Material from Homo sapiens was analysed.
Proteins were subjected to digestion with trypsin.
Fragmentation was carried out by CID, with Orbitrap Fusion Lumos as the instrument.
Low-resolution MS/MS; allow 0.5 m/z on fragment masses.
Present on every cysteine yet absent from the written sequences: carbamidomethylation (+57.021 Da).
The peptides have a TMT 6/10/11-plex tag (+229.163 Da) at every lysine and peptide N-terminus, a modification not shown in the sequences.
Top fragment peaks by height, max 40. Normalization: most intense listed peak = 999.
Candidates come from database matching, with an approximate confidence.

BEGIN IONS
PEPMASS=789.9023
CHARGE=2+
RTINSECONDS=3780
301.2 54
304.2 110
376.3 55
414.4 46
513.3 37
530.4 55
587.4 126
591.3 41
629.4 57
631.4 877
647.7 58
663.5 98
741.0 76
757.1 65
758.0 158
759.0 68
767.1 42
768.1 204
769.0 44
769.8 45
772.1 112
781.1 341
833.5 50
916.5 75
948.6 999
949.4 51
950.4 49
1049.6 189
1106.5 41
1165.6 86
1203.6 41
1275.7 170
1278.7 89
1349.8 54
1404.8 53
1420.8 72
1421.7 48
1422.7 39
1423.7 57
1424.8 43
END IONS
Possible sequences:
* ALTNGFDTPEER (99%)
Elemental formula: C65[13C]4H108N17[15N]O24; Monoisotopic mass: 1577.7888 Da; Bonds covered: 8 of 11; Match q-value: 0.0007; From protein: Poly(A)-specific ribonuclease PARN (PARN, O95453); Location: 42-53; Taxon: Homo sapiens
Annotation:
- 304.2: y2
- 530.4: y4
- 631.4: y5
- 1165.6: y10
- 1278.7: y11
- 301.2: b1
- 414.4: b2
- 629.4: b4
- 833.5: b6
- 948.6: b7
- 1049.6: b8
- 1275.7: b10
- 1404.8: b11
- 513.3: y4-NH3
- 781.1: precursor-H2O^2+
- 949.4: b7 13C